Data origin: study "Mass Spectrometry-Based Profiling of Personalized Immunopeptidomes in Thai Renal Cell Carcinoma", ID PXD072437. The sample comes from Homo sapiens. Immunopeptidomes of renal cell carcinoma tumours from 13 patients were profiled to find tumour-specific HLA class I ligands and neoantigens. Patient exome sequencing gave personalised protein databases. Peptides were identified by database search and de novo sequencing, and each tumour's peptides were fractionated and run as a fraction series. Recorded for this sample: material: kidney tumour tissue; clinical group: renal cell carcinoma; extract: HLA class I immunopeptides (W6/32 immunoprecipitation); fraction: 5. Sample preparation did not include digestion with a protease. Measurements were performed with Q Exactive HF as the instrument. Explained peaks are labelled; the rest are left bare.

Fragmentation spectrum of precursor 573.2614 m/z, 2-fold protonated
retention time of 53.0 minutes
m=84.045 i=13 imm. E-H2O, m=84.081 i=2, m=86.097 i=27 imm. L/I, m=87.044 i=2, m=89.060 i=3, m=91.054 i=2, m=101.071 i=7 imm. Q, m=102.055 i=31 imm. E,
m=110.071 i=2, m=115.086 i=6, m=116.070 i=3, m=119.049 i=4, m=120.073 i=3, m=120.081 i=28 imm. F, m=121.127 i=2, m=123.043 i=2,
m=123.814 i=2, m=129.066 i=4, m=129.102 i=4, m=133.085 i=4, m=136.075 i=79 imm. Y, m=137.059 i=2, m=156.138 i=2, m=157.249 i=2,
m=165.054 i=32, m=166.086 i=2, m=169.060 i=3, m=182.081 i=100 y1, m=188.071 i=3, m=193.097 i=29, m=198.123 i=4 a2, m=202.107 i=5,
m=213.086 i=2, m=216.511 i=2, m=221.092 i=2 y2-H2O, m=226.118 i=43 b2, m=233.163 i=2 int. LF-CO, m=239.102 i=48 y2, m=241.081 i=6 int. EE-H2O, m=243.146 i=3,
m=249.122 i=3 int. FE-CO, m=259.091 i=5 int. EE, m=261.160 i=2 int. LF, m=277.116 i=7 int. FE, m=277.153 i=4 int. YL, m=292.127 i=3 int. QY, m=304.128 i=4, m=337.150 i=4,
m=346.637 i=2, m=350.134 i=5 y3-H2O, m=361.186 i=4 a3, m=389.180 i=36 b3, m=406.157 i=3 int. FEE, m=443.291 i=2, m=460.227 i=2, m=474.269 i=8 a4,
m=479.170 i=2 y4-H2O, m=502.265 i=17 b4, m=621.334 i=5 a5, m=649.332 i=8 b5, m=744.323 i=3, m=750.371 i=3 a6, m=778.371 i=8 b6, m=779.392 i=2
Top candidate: PQYLFEEGY
Conf.: high, 99%
Modifications: none
Elemental formula: C55H72N10O17
Calculated mass: 1144.5077 Da
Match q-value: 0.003
Organism: Homo sapiens
Order not shown by the fragments: P1-Q2